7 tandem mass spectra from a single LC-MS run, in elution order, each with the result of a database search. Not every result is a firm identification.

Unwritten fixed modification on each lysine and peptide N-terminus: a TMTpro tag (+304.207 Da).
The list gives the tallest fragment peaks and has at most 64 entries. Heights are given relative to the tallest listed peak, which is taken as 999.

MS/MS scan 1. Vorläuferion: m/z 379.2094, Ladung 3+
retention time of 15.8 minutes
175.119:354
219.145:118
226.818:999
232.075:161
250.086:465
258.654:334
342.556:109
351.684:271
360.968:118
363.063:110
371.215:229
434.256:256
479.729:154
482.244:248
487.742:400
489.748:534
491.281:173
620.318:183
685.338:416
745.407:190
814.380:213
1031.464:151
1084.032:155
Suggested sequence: EGEQGRR
Posterior probability: 70%
Not ruled out: none
Peak labels: 175.119 y1, 258.654 y4 2+, 351.684 y6 2+, 371.215 y3-NH3, 434.256 b1, 491.281 b2, 620.318 b3, 685.338 y6-NH3

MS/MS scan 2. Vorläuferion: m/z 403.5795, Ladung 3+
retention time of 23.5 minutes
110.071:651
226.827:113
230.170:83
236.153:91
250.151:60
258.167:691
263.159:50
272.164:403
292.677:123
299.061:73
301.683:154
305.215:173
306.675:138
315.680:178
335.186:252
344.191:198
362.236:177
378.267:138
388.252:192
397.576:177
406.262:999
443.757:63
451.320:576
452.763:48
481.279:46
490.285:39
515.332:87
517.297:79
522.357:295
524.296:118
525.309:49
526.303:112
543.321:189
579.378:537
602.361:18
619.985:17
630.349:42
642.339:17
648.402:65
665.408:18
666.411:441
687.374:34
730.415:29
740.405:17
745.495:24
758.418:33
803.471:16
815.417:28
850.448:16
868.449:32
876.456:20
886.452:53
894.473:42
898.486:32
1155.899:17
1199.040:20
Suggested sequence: not identified

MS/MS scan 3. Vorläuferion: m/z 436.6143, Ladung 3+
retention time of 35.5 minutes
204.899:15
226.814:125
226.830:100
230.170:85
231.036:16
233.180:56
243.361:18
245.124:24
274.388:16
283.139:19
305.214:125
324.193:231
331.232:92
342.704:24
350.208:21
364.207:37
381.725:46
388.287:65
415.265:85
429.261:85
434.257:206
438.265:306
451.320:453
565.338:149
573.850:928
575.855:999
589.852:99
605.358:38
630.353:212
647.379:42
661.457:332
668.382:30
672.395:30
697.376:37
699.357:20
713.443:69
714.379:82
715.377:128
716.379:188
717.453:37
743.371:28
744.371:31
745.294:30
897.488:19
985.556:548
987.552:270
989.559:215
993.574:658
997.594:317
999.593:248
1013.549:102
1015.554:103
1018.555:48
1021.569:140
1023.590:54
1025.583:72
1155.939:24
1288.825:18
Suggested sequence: no reliable match

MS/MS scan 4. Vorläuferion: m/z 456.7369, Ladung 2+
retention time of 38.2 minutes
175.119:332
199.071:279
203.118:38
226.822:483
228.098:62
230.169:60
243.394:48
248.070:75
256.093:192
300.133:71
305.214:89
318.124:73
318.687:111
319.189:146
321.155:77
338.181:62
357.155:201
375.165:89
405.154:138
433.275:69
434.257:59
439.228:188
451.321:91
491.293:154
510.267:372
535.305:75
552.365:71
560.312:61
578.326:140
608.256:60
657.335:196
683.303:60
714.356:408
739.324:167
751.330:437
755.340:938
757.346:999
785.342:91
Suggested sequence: no reliable match

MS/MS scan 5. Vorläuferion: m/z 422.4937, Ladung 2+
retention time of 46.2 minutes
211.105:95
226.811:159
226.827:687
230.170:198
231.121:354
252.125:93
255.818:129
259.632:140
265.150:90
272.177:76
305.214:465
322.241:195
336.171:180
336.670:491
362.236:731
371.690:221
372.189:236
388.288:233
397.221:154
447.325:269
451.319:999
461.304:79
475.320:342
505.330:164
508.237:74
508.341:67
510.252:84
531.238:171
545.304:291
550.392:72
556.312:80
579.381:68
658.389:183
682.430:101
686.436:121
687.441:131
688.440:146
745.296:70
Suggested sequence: unassigned

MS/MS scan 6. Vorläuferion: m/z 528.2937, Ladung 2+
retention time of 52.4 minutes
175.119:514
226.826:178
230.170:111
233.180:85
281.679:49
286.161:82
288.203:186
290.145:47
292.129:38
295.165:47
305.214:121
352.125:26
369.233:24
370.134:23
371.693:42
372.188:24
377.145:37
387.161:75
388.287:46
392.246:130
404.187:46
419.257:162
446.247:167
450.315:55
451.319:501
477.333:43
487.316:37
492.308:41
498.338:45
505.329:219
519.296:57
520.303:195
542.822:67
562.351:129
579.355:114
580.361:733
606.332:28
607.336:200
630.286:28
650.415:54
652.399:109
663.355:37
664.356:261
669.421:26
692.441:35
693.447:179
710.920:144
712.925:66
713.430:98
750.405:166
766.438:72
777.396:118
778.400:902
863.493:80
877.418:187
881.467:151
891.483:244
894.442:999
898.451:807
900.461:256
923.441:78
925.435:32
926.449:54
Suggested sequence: not identified
Seems to contain ions of: NTSGNLIEK (3+, m/z 528.65): 451.319 y1, 520.303 b2, 580.361 y2, 607.336 b3, 664.356 b4, 693.447 y3, 778.400 b5, 891.483 b6

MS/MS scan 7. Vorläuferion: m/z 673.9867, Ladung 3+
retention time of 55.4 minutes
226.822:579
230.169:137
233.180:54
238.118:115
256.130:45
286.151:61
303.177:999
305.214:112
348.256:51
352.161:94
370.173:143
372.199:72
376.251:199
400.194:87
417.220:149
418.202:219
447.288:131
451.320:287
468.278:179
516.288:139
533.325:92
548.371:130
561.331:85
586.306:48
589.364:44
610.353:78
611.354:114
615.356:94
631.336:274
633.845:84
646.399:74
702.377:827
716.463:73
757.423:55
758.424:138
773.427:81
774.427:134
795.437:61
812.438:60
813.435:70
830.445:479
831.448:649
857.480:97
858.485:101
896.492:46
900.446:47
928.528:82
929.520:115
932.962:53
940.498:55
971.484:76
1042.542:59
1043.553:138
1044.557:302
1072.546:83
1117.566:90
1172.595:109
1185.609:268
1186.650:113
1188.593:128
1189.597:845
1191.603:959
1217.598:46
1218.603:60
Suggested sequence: no peptide assigned

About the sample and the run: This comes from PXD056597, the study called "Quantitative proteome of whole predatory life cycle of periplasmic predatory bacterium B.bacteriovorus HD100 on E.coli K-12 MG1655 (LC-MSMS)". Species: Bdellovibrio bacteriovorus HD100. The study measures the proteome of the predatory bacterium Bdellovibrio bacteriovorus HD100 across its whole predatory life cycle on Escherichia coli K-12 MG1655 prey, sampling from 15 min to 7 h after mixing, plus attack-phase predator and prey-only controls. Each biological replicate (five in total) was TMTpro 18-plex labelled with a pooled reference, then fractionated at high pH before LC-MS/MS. Sample conditions: strain: HD100 and K-12 MG1655; material: cell pellet; genotype: wild type; medium: Ca/HEPES buffer. Digestion of the proteins employed trypsin. Instrument for these spectra: Orbitrap Fusion Lumos.